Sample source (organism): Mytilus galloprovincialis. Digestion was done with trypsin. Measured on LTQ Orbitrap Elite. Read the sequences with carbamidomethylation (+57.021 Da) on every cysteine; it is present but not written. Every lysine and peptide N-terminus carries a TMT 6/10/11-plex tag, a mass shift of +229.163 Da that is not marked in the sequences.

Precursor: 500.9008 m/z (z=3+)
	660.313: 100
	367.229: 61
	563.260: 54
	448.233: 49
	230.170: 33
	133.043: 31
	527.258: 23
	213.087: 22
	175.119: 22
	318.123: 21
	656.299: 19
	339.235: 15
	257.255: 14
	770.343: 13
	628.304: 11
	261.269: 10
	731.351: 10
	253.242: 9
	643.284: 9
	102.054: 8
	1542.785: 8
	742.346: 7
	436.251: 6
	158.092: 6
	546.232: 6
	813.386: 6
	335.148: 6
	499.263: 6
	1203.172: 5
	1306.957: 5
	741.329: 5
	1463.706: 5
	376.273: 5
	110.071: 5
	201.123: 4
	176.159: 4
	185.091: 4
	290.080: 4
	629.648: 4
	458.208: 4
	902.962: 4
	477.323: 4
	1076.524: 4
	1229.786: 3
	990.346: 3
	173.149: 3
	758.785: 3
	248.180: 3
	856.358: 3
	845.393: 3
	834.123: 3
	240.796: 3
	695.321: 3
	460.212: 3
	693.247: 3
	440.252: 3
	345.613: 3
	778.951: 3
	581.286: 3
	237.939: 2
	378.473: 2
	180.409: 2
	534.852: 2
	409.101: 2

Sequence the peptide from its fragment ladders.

The 3+ precursor at m/z 500.9008 corresponds to a neutral mass of 1499.681 Da.

y ions: C-terminus first, starting mass water plus a proton (19.018):
y1 175.119: +156.101 = R
y2 335.148: +160.029 = C(+57.02)
y3 448.233: +113.085 = L/I
y4 563.260: +115.027 = D
y5 660.313: +97.053 = P
y6 731.351: +71.038 = A
y7 845.393: +114.042 = N
End of the y ladder to MH+: 655.29 = residues left unassigned

b series, N-terminal residue first, counted from a proton (1.007):
b1 367.229: +366.222 = H with the terminal +229.16
b2 527.258: +160.029 = C(+57.02)
b3 656.299: +129.041 = E
b4 770.343: +114.044 = N

The peptide that matches is HCENAPDICR, with a calculated mass of 1499.681 Da. The masses do not tell L from I, so that choice is not read from the ladders.

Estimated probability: 0.99
Ions assigned:
y1 +R 175.119
y2 +C 335.148
y3 +I 448.233
y4 +D 563.260
y5 +P 660.313
y6 +A 731.351
y7 +N 845.393
b1 +H 367.229
b2 +C 527.258
b3 +E 656.299
b4 +N 770.343
y1-NH3 158.092
y2-NH3 318.123
y4-NH3 546.232
y5-NH3 643.284
a1 339.235
a2 499.263
a3 628.304
a4 742.346
int(PD-CO) 185.091
int(PD) 213.087
int(CE) 290.080
immonium E 102.054
immonium H 110.071
immonium C(cam) 133.043
cleaved tag 230.170